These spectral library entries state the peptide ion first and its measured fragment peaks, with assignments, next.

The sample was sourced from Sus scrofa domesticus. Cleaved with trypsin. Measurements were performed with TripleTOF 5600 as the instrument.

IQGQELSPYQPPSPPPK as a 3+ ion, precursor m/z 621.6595
m/z 101.070 intensidad 316 imm Q
m/z 233.126 intensidad 825 internal PY-CO
m/z 242.147 intensidad 423 b2
m/z 244.165 intensidad 414 y2
m/z 253.095 intensidad 250
m/z 261.122 intensidad 539 internal PY
m/z 270.119 intensidad 286
m/z 278.150 intensidad 437
m/z 288.133 intensidad 435
m/z 314.148 intensidad 286 internal QGQ
m/z 315.130 intensidad 360 internal GQE
m/z 341.220 intensidad 804 y3
m/z 360.208 intensidad 872 y7 2+
m/z 360.705 intensidad 352
m/z 361.190 intensidad 286
m/z 365.175 intensidad 326
m/z 369.690 intensidad 316
m/z 383.201 intensidad 286
m/z 389.184 intensidad 1455 internal PYQ
m/z 420.248 intensidad 320
m/z 426.160 intensidad 352
m/z 428.221 intensidad 280
m/z 438.267 intensidad 2712 y4
m/z 476.216 intensidad 842 internal SPYQ
m/z 478.256 intensidad 281
m/z 511.250 intensidad 286
m/z 515.245 intensidad 283
m/z 525.306 intensidad 536 y5
m/z 538.256 intensidad 288 b5-H2O
m/z 539.255 intensidad 321 b5-NH3
m/z 556.271 intensidad 945 b5
m/z 566.336 intensidad 423
m/z 581.308 intensidad 323
m/z 589.822 intensidad 495
m/z 604.315 intensidad 337
m/z 608.269 intensidad 321
m/z 612.814 intensidad 643
m/z 613.305 intensidad 434
m/z 624.335 intensidad 280
m/z 625.287 intensidad 520
m/z 626.278 intensidad 295
m/z 643.296 intensidad 299
m/z 669.364 intensidad 500 b6
m/z 701.397 intensidad 461 y7-H2O
m/z 711.356 intensidad 288
m/z 713.370 intensidad 286
m/z 719.408 intensidad 9999 y7
m/z 721.347 intensidad 345
m/z 738.378 intensidad 2084 b7-H2O
m/z 756.386 intensidad 1196 b7
m/z 778.411 intensidad 496
m/z 829.451 intensidad 286 y8-H2O
m/z 830.440 intensidad 984 y8-NH3
m/z 842.424 intensidad 920
m/z 847.465 intensidad 908 y8
m/z 891.514 intensidad 321
m/z 955.508 intensidad 1050
m/z 1010.536 intensidad 461 y9
m/z 1016.507 intensidad 782 b9
m/z 1056.547 intensidad 432
m/z 1090.563 intensidad 449 y10-NH3
m/z 1107.585 intensidad 1326 y10
m/z 1108.555 intensidad 288
m/z 1144.557 intensidad 283 b10
Match probability: 99%

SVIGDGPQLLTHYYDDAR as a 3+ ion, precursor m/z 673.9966
m/z 110.069 intensidad 827 imm H
m/z 136.073 intensidad 1703 imm Y
m/z 159.112 intensidad 4282 a2
m/z 171.112 intensidad 1339 internal IG
m/z 175.117 intensidad 852 y1
m/z 187.106 intensidad 2796 b2
m/z 246.156 intensidad 4454 y2
m/z 247.163 intensidad 681
m/z 249.155 intensidad 681
m/z 283.138 intensidad 1192 internal GPQ
m/z 288.209 intensidad 681
m/z 300.194 intensidad 681 b3
m/z 322.181 intensidad 681
m/z 339.201 intensidad 1192 b4-H2O
m/z 357.215 intensidad 521 b4
m/z 361.180 intensidad 1022 y3
m/z 396.222 intensidad 1192 internal GPQL
m/z 509.321 intensidad 861
m/z 551.248 intensidad 681
m/z 639.270 intensidad 681 y5
m/z 653.345 intensidad 751
m/z 681.344 intensidad 852
m/z 682.320 intensidad 862
m/z 729.375 intensidad 852
m/z 739.393 intensidad 1105
m/z 764.360 intensidad 852
m/z 774.882 intensidad 3328 y13 2+
m/z 802.340 intensidad 3893 y6
m/z 832.394 intensidad 3067 y14 2+
m/z 860.900 intensidad 9222 y15 2+
m/z 862.470 intensidad 1032
m/z 883.409 intensidad 681
m/z 908.446 intensidad 852 y16-H2O 2+
m/z 925.422 intensidad 681
m/z 934.479 intensidad 681
m/z 939.386 intensidad 3213 y7
m/z 962.501 intensidad 511
m/z 1010.489 intensidad 511 precursor 2+
m/z 1032.563 intensidad 511
m/z 1040.438 intensidad 5296 y8
m/z 1070.525 intensidad 1201
m/z 1082.534 intensidad 681
m/z 1101.598 intensidad 511
m/z 1110.586 intensidad 511
m/z 1131.527 intensidad 681
m/z 1153.519 intensidad 5264 y9
m/z 1154.578 intensidad 351
m/z 1266.595 intensidad 3103 y10
m/z 1276.599 intensidad 341
m/z 1303.588 intensidad 1533
m/z 1304.610 intensidad 349
m/z 1333.627 intensidad 341
m/z 1360.632 intensidad 341
m/z 1376.652 intensidad 582 y11-H2O
m/z 1394.657 intensidad 894 y11
m/z 1475.647 intensidad 1873
m/z 1491.723 intensidad 1201 y12
m/z 1495.673 intensidad 181
m/z 1702.772 intensidad 852 y15-H2O
m/z 1833.882 intensidad 9999 y16
Match probability: 99%